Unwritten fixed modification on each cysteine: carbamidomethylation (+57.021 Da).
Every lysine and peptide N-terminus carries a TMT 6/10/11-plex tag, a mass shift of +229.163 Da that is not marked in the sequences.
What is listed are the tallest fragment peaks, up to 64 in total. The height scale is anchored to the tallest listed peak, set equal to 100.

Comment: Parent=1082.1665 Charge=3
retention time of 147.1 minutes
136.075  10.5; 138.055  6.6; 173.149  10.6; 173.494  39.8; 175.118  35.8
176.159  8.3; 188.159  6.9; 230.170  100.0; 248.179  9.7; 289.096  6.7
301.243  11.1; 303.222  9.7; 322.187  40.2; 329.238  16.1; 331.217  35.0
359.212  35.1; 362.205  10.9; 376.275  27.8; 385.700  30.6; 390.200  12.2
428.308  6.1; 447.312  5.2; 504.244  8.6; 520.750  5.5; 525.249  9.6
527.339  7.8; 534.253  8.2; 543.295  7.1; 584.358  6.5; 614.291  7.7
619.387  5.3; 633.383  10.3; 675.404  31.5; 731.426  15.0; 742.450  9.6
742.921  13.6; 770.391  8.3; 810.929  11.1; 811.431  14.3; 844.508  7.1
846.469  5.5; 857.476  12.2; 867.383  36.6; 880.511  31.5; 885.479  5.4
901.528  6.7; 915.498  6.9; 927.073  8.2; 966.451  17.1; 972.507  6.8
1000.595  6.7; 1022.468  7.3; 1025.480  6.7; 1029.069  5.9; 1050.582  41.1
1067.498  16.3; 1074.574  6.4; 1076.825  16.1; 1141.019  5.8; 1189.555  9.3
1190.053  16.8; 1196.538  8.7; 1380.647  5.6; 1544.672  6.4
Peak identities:
y1: 175.118
y2: 322.187
y4: 614.291
y5: 770.391
y5++: 385.700
y20++: 1189.555
b1: 390.200
b2: 504.244
b5: 867.383
b6: 966.451
b7: 1067.498
b8: 1196.538
y8-NH3: 1022.468
y12-NH3: 1380.647
a1: 362.205
immonium Y: 136.075
tag ion: 230.170
y20++ 13C: 1190.053
Putative IDs:
* CNFTDVTECQYTVTGLSPGDRYEFR [very likely]
Formula: C137[13C]4H211N36[15N]O47S2 | Matched intensity: 40% | Bond coverage: 10 of 24 | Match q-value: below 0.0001 | Stretches of unproven order: F3-D5, C9-D20, Y22-E23

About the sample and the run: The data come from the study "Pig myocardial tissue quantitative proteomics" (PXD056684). Taxonomy: Sus scrofa domesticus. Proteins were subjected to digestion with trypsin. Peptides were fragmented with HCD and the spectra were recorded on Orbitrap Fusion.